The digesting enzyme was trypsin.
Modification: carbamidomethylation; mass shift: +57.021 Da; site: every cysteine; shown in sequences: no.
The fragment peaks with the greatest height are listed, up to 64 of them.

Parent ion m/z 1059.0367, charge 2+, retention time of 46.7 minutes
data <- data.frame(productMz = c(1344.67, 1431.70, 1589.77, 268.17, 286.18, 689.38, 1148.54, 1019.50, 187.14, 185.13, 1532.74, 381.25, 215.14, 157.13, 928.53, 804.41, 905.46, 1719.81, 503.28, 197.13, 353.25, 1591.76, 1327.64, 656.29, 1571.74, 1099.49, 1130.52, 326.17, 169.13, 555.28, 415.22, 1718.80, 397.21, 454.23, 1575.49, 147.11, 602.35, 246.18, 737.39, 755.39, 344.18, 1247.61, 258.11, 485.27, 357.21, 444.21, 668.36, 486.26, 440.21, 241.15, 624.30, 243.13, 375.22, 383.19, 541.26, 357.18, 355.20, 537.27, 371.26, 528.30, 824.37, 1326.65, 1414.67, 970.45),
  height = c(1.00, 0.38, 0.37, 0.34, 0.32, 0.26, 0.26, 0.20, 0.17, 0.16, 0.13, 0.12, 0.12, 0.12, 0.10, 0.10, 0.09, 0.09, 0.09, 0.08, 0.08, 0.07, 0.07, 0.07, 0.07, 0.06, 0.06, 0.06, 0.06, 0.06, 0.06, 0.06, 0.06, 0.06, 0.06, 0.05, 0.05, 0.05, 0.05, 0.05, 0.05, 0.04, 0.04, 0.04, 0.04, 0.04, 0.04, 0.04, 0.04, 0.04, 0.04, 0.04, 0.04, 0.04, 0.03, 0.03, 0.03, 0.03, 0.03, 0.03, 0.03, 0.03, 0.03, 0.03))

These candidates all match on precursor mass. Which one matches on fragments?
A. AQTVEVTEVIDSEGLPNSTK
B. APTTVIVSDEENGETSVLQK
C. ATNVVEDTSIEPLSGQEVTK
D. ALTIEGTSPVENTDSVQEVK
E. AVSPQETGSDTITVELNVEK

The answer is D. Counting the matched b and y ions gives 1 for A, 1 for B, 2 for C, 19 for D and 4 for E.

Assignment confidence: very strong
Annotated peaks:
ion	m/z
y1	147.11
a2	157.13
int(PV-CO)	169.13
b2	185.13
int(LT-CO)	187.14
int(PV)	197.13
int(LT)	215.14
int(IE)	243.13
y2	246.18
int(QE)	258.11
b3-H2O	268.17
b3	286.18
int(PVE)	326.17
int(TIE)	344.18
int(VQE)	357.18
y3-H2O	357.21
y3	375.22
b4-H2O	381.25
int(PVEN)	440.21
int(VENT)	444.21
y4-H2O	485.27
y4-NH3	486.26
y4	503.28
b5	528.30
int(PVENT)	541.26
y5	602.35
int(PVENTD)	656.29
b7-H2O	668.36
y6	689.38
b8-H2O	755.39
y7	804.41
y8	905.46
y9	1019.50
y10	1148.54
y11	1247.61
y12-H2O	1326.65
y12-NH3	1327.64
y12	1344.67
y13-NH3	1414.67
y13	1431.70
y14	1532.74
y15-H2O	1571.74
y15	1589.77
y16	1718.80
y16 M+1	1719.81